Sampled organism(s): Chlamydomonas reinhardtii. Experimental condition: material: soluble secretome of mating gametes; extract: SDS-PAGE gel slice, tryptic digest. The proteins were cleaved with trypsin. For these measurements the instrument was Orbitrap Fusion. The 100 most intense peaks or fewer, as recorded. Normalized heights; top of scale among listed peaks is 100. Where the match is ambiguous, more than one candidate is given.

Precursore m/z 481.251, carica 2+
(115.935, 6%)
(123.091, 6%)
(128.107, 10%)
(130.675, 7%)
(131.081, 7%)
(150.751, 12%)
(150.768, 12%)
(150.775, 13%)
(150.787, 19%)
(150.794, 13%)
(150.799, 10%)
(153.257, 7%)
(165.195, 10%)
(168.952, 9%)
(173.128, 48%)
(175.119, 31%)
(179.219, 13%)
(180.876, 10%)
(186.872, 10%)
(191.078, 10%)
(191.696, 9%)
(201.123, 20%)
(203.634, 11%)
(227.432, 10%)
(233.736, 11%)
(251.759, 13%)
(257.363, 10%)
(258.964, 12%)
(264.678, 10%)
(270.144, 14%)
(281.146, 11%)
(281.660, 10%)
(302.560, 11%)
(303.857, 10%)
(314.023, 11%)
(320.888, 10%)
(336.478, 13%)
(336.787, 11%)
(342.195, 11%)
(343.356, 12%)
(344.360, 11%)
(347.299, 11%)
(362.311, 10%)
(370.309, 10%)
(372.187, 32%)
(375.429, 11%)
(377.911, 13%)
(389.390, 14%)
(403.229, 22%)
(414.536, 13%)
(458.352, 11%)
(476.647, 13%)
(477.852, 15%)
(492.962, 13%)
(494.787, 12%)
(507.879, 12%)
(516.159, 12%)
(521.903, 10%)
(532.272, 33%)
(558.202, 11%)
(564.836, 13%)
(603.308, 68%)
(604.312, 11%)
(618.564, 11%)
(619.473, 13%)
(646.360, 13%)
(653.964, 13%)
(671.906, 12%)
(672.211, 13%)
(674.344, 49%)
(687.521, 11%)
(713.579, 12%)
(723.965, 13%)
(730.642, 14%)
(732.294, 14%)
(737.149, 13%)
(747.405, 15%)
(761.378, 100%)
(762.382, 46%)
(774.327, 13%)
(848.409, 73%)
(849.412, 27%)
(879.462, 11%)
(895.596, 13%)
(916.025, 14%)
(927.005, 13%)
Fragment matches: y7+ = 761.378, y8+ = 848.409, y5+ = 603.308, y6+ = 674.344, a2+ = 173.128, y7+ M+1 = 762.382, y4+ = 532.272, y7-H2O++ = 372.187, y1+ = 175.119, y8+ M+1 = 849.412, y3+ = 403.229, b2+ = 201.123, b3-H2O+ = 270.144, y5+ M+1 = 604.312
Likeliest peptide: LSSAAEVER
Reliability: high, 99%
Modified residues: none | Theoretical neutral mass: 960.4876 Da | Share of listed intensity explained: 41% | Bond coverage: 7 of 8 | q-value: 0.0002 | Protein: Activator of Hsp90 ATPase AHSA1-like N-terminal domain-containing protein (CHLRE_03g199300v5, A0A2K3DZH5) | Residues: 190-198 | Measured neutral mass: 960.487 Da | Residues whose order the peaks leave open: V7-E8